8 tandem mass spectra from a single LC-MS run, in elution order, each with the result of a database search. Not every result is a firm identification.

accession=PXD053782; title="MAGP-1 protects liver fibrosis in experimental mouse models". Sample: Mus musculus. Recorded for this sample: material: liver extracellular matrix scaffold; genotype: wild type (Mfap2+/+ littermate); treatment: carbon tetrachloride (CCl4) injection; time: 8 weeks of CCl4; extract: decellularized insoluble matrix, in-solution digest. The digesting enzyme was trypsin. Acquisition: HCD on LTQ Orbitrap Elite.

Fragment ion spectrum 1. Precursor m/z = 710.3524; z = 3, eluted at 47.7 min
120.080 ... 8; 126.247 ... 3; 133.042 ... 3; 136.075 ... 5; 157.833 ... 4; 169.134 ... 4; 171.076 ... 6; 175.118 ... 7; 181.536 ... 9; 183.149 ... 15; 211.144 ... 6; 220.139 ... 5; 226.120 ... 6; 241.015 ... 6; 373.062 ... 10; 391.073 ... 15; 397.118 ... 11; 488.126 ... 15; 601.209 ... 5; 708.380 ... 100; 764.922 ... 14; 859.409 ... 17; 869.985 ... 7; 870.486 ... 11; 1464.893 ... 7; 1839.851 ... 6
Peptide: C(+39.99)SC(+57.02)PLLPPRGPGAGPGVGGPSR
P(correct): 40%
Ions assigned:
imm C(cam): 133.04
y1: 175.12
internal-PL-CO: 183.15
internal-PL: 211.14
internal-PGA: 226.12
b3-H2O: 373.06
b3: 391.07
b4: 488.13
b5: 601.21
y16++: 708.38
y17++: 764.92
y19++: 869.99
y19++ 13C: 870.49

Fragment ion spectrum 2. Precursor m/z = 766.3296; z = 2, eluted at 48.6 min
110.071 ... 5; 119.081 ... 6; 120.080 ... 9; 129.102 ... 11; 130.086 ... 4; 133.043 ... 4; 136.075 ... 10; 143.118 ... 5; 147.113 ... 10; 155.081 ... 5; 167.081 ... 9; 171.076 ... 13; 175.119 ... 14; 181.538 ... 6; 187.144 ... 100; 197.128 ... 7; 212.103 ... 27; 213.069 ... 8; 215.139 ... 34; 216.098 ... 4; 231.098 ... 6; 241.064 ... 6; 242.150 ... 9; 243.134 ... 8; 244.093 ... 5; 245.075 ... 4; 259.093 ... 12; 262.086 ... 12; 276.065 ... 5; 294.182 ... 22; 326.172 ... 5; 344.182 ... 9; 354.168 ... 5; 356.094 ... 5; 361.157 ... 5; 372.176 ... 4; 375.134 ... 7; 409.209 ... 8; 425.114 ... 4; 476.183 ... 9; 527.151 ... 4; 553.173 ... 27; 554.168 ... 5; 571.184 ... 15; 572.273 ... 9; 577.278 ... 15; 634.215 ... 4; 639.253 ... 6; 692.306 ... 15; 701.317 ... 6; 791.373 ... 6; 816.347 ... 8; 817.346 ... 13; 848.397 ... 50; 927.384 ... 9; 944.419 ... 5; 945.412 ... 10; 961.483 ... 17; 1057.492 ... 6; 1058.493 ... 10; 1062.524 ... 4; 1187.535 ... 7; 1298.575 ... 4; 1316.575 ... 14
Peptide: C(+39.99)PDNTLGVDC(+57.02)IER
P(correct): 75%
Ions assigned:
imm C(cam): 133.04
y1: 175.12
a2: 213.07
b2: 241.06
b3: 356.09
internal-VDC(+57.02): 375.13
b5-H2O: 553.17
b5: 571.18
y4: 577.28
y5: 692.31
y6: 791.37
y7: 848.40
y8: 961.48
y9: 1062.52

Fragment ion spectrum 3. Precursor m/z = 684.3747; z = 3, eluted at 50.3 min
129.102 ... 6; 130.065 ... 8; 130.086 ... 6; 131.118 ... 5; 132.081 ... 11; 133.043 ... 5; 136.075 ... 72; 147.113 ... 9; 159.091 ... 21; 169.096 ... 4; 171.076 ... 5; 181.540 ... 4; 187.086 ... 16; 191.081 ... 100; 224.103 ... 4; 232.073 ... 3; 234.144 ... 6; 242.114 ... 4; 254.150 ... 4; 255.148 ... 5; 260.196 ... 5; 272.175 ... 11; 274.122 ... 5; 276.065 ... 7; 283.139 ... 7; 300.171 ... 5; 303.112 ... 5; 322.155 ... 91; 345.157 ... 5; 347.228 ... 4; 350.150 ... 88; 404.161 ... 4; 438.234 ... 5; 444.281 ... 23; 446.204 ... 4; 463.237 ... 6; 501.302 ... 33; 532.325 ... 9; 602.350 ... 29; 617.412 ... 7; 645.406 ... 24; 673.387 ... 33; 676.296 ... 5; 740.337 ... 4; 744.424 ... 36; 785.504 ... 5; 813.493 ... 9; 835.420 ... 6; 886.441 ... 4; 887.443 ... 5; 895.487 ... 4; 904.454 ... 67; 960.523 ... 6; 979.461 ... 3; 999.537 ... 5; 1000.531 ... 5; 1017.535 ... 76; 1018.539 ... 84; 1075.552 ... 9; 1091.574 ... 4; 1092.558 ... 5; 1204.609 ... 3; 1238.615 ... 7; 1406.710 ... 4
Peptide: RVLYLPAYN(+0.98)C(+57.02)TLRPVSK
P(correct): 85%
Ions assigned:
y1-H2O: 129.10
y1-NH3: 130.09
imm C(cam): 133.04
imm Y: 136.08
y1: 147.11
y2: 234.14
b4: 532.33
a5: 617.41
b5: 645.41
a7: 785.50
b7: 813.49
y8: 960.52
y9: 1075.55
b9: 1091.57
y10: 1238.62
y12: 1406.71

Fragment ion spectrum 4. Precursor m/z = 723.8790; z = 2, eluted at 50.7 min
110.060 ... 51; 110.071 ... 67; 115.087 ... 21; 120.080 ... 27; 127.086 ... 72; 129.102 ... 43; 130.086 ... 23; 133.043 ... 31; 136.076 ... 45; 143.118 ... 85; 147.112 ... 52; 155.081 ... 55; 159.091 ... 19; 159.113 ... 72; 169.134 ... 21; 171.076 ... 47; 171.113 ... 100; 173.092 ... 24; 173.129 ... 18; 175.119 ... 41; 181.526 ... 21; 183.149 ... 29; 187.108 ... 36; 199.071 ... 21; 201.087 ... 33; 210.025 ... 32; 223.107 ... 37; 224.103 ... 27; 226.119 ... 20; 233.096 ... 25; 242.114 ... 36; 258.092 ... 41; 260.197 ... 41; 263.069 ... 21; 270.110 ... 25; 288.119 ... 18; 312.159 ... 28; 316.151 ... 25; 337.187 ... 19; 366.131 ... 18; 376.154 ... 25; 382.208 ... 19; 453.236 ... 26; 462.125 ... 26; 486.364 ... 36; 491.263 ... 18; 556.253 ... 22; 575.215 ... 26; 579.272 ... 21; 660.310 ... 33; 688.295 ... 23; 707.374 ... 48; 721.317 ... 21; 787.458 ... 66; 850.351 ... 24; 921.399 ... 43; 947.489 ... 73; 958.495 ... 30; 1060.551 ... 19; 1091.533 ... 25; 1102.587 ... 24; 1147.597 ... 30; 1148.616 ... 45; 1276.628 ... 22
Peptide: VAQ(+0.98)SLC(+57.02)GEDLIIK
P(correct): 99%
Ions assigned:
y1-H2O: 129.10
y1-NH3: 130.09
imm C(cam): 133.04
a2: 143.12
y1: 147.11
b2: 171.11
y2: 260.20
internal-AQ(+0.98)S-H2O: 270.11
internal-AQ(+0.98)S: 288.12
internal-C(+57.02)GED: 462.13
y4: 486.36
b6: 660.31
y7: 787.46
y8: 947.49
y9: 1060.55
y10: 1147.60
y11: 1276.63

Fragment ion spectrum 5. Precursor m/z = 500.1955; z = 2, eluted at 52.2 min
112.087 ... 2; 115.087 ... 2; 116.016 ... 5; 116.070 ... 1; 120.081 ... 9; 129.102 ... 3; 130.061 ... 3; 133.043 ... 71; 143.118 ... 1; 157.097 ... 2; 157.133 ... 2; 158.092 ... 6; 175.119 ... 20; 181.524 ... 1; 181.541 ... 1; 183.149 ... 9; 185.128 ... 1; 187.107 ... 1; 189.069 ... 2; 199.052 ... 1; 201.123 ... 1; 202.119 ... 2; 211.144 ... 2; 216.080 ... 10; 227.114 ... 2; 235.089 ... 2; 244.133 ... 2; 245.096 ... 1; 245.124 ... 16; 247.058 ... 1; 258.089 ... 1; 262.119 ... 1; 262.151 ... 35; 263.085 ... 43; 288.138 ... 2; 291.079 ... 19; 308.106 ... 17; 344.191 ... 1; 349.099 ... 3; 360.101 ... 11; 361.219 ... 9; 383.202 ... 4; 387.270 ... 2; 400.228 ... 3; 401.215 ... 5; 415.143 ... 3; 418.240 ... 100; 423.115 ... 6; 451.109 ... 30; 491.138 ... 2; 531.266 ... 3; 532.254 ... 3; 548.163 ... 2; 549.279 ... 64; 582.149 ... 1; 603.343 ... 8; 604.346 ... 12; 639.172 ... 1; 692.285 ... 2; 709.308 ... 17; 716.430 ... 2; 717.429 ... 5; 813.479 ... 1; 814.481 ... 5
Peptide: C(+39.99)FC(+57.02)MGVSR
P(correct): 75%
Ions assigned:
imm R-NH3: 112.09
a1: 116.02
imm F: 120.08
internal-GV-CO: 129.10
imm C(cam): 133.04
internal-GV: 157.10
y1-NH3: 158.09
y1: 175.12
internal-VS: 187.11
internal-MG: 189.07
y2-NH3: 245.12
y2: 262.15
a2: 263.09
internal-MGV: 288.14
b2: 291.08
internal-FC(+57.02): 308.11
y3-NH3: 344.19
internal-C(+57.02)MG: 349.10
y3: 361.22
y4-H2O: 400.23
y4-NH3: 401.22
y4: 418.24
a3: 423.12
b3: 451.11
y5-H2O: 531.27
y5-NH3: 532.25
y5: 549.28
b4: 582.15
b5: 639.17
y6-NH3: 692.29
y6: 709.31

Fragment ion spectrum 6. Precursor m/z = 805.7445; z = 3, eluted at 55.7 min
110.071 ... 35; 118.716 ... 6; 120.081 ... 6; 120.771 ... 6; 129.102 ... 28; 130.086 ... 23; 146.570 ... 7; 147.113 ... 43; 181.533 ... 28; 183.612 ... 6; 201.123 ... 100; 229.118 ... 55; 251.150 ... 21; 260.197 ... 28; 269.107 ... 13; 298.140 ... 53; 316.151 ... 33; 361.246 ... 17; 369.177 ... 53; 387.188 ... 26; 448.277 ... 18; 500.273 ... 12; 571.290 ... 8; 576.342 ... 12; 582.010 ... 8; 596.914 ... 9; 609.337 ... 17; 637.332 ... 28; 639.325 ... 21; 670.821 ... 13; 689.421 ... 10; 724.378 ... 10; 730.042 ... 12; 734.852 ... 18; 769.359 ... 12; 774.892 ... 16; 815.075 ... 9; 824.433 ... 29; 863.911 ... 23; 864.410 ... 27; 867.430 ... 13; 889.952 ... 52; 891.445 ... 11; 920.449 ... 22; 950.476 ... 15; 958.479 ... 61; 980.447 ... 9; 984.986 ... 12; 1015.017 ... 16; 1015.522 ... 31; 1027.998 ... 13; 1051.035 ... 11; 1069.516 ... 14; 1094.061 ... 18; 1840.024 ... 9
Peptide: N(+0.98)LSALHMVTSQREEELQSTLK
P(correct): 99%
Ions assigned:
imm H: 110.07
y1-H2O: 129.10
y1-NH3: 130.09
y1: 147.11
a2: 201.12
b2: 229.12
internal-LH: 251.15
y2: 260.20
internal-HM: 269.11
b3-H2O: 298.14
b3: 316.15
y3: 361.25
b4-H2O: 369.18
b4: 387.19
y4: 448.28
b5: 500.27
y5: 576.34
a6: 609.34
b6: 637.33
y6: 689.42
y12++: 724.38
y13++: 774.89
y14++: 824.43
b15++: 863.91
b15++ 13C: 864.41
b8: 867.43
y15++: 889.95
b16++: 920.45
b9-H2O: 950.48
y16++: 958.48
y17++: 1015.02
y17++ 13C: 1015.52
b18++: 1028.00
b19-H2O++: 1069.52
y19++: 1094.06

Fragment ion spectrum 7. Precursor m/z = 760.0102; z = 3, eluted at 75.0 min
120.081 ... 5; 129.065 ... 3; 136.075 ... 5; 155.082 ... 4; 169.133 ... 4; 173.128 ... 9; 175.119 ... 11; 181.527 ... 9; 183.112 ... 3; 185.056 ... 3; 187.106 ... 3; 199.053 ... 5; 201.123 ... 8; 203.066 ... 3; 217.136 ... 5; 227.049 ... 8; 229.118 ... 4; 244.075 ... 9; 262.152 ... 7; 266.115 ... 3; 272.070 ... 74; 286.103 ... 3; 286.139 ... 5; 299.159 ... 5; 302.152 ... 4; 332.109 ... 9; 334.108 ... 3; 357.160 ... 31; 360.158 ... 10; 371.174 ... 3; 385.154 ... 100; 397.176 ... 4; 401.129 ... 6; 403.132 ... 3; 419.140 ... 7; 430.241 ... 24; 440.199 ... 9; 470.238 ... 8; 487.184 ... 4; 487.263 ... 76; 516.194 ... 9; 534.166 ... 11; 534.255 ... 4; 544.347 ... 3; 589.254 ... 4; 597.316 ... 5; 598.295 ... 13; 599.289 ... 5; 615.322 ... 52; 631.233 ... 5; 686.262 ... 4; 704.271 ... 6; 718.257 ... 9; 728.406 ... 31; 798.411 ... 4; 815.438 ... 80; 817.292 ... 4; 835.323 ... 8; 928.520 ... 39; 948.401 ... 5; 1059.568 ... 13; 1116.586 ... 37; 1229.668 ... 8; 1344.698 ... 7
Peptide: C(+57.02)Q(-17.03)LMDSSEDLGMLSIQGPASR
P(correct): 75%
Ions assigned:
internal-GP: 155.08
internal-LS-CO: 173.13
y1: 175.12
internal-LS-H2O: 183.11
internal-DS-H2O: 185.06
internal-LS: 201.12
internal-DS: 203.07
internal-DL: 229.12
a2: 244.08
y2: 262.15
b2: 272.07
internal-DLG: 286.14
y6-H2O++: 299.16
internal-LGM: 302.15
internal-SED: 332.11
internal-MDS: 334.11
a3: 357.16
internal-LMD: 360.16
b3: 385.15
internal-DSSE: 419.14
y4: 430.24
y5-NH3: 470.24
y5: 487.26
b4: 516.19
y6-H2O: 597.32
y6-NH3: 598.30
y6: 615.32
b6: 718.26
y7: 728.41
y8-NH3: 798.41
y8: 815.44
y9: 928.52
y10: 1059.57
y11: 1116.59
y12: 1229.67
y13: 1344.70

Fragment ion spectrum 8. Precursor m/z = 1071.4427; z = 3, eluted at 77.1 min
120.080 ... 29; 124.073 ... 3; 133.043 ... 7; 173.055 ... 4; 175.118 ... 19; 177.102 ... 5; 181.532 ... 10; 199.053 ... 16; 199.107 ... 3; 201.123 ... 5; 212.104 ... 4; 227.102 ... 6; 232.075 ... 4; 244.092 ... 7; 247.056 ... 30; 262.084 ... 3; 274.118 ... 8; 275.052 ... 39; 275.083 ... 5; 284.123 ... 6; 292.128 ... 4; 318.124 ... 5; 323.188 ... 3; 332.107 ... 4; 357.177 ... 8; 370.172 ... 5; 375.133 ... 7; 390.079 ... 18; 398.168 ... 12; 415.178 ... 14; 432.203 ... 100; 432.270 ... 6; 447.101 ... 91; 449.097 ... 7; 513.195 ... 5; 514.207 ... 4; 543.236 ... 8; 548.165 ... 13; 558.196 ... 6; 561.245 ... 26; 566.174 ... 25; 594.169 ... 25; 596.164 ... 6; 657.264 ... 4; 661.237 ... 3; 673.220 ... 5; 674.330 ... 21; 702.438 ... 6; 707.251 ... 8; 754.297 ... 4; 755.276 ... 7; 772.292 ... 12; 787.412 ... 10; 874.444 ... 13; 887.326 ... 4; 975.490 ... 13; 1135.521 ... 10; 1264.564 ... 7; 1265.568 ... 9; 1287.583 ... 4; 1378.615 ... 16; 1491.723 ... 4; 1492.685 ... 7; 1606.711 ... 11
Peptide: C(+39.99)MDGFLQDPEGNC(+57.02)VDINEC(+57.02)TSLLEPC(+57.02)R
P(correct): 75%
Ions assigned:
imm F: 120.08
imm C(cam): 133.04
internal-DG: 173.06
y1: 175.12
internal-PE-CO: 199.11
internal-SL: 201.12
internal-PE: 227.10
internal-QD: 244.09
a2: 247.06
internal-C(+57.02)T: 262.08
b2: 275.05
internal-PEG: 284.12
y2-NH3: 318.12
internal-LQD: 357.18
internal-C(+57.02)VD: 375.13
b3: 390.08
internal-PEGN: 398.17
y3-NH3: 415.18
y3: 432.20
b4: 447.10
y4-H2O: 543.24
internal-PEGNC(+57.02): 558.20
y4: 561.25
a5: 566.17
b5: 594.17
internal-PEGNC(+57.02)V: 657.26
y5: 674.33
b6: 707.25
y6: 787.41
y7: 874.44
y8: 975.49
y9: 1135.52
y10: 1264.56
y10 13C: 1265.57
y11: 1378.62
y13: 1606.71